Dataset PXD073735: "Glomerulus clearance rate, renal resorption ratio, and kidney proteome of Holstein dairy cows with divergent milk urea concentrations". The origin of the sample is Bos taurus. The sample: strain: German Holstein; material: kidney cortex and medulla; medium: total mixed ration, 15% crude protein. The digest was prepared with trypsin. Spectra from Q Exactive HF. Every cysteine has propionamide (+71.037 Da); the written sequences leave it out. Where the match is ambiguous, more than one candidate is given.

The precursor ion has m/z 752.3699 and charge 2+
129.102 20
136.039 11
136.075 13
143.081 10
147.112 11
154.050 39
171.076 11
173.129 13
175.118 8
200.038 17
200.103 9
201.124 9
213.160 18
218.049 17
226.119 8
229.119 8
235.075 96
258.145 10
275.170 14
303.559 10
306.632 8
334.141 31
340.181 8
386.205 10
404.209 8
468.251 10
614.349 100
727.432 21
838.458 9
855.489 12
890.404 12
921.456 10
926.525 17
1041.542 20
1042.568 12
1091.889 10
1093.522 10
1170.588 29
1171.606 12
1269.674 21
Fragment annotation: y1-H2O 129.102, y1 147.112, b2-CH4SO 171.076, internal AQ 200.103, internal VE-CO 201.124, internal VE 229.119, b2 235.075, y2-NH3 258.145, y2 275.170, b3 334.141, y3-H2O 386.205, y3 404.209, y5 614.349, y6 727.432, y7-NH3 838.458, y7 855.489, y8 926.525, y9 1041.542, y10 1170.588, y11 1269.674
ID: SM[Oxidation]VEDAQLPLEQK
Confidence: 99%
Competing matches: none in contention
Mods: oxidation on M2; Monoisotopic mass: 1502.7287 Da; Share of listed intensity explained: 65%; Cleavages seen: 10 of 12; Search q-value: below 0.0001; Source protein: IQ motif containing GTPase activating protein 2 (IQGAP2, A0AAA9TLU6); Protein positions: 1362-1374; Protein's organism: Bos taurus